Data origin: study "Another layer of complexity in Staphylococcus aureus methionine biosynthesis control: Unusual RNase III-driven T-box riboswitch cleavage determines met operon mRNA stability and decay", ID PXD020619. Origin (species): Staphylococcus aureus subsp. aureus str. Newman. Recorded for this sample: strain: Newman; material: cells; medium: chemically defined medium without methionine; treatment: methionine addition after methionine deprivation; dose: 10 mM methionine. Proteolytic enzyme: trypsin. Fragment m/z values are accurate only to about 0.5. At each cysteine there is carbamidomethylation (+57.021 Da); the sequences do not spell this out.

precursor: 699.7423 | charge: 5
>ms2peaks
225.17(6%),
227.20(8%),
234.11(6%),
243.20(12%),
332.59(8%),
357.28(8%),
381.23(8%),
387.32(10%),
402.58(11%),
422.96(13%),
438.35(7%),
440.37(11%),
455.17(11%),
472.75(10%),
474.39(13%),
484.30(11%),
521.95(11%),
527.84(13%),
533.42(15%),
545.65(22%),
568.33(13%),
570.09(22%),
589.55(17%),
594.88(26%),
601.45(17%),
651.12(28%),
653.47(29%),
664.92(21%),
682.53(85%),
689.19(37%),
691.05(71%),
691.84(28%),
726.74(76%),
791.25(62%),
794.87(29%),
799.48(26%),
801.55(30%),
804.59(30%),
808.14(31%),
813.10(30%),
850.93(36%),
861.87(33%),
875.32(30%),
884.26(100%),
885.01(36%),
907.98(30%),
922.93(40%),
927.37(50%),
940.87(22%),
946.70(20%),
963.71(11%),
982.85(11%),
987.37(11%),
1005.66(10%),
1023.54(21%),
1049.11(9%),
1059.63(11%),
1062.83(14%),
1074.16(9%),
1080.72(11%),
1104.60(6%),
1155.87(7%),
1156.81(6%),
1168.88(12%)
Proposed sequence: FKEVPELTDEIANELDAEANTVDEYKENLR
Chance of being right: 99%
Monoisotopic mass: 3493.6737 Da
Bonds covered: 9 of 29
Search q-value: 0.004
Protein's organism: Staphylococcus aureus
Precursor neutral mass: 3493.675 Da
Labelled peaks:
ion	m/z
y11++	691.05
y13++	791.25
y15++	884.26
y16++	940.87
y28+++	1074.16
b5+	601.45
b8++	472.75
b9+	1059.63
b10++	594.88
b19-H2O++	1049.11
b16++ or y24+++	922.93